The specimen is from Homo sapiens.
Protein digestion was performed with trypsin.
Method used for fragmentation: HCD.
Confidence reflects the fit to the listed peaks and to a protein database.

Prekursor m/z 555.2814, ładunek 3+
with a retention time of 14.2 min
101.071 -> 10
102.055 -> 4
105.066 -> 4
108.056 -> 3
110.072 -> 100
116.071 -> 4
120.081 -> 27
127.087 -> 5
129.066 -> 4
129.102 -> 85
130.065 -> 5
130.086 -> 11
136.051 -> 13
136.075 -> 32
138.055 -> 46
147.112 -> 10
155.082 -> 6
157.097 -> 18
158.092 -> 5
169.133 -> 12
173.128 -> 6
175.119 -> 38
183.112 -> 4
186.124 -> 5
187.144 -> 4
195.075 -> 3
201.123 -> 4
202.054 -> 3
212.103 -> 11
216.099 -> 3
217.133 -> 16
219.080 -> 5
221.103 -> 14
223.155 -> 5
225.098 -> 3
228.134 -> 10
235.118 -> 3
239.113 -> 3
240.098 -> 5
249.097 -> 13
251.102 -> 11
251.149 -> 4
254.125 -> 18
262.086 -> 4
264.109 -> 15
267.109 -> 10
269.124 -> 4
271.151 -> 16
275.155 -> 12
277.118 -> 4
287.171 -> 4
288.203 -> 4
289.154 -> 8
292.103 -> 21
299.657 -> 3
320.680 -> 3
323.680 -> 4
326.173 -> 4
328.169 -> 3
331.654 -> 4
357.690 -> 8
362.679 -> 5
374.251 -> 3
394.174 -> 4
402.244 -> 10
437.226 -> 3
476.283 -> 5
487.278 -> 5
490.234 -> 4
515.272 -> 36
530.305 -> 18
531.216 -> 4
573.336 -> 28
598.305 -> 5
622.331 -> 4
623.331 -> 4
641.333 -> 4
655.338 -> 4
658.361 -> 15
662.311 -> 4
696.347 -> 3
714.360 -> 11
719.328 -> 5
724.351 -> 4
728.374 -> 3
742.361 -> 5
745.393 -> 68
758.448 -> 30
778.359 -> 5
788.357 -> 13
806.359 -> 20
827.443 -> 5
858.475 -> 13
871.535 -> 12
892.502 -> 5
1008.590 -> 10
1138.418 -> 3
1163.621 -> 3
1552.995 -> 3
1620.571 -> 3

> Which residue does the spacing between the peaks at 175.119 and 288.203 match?
For a gap of 113.084, the match is leucine or isoleucine (L/I), with residue mass 113.084.

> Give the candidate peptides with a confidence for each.
1. NRPFM(ox)GSISQQNIR 0.99

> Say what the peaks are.
175.119: y1 | 288.203: y2 | 402.244: y3 | 530.305: y4 | 658.361: y5 | 745.393: y6 | 858.475: y7 | 271.151: b2 | 515.272: b4 | 662.311: b5 | 331.654: b5^2 | 719.328: b6 | 806.359: b7 | 158.092: y1-17 | 641.333: y5-17 | 728.374: y6-17 | 254.125: b2-17 | 598.305: b5-64 | 742.361: b7-64 | 788.357: b7-18 | 487.278: a4 | 101.071: immonium Q | 120.081: immonium F

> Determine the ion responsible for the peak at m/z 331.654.
The ion at m/z 331.654 is b5^2, corresponding to the first 5 residues (NRPFM), charge 2+.

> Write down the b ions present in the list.
b2, b4, b5, b6 and b7.

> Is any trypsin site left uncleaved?
It has none.

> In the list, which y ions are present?
y1, y2, y3, y4, y5, y6 and y7.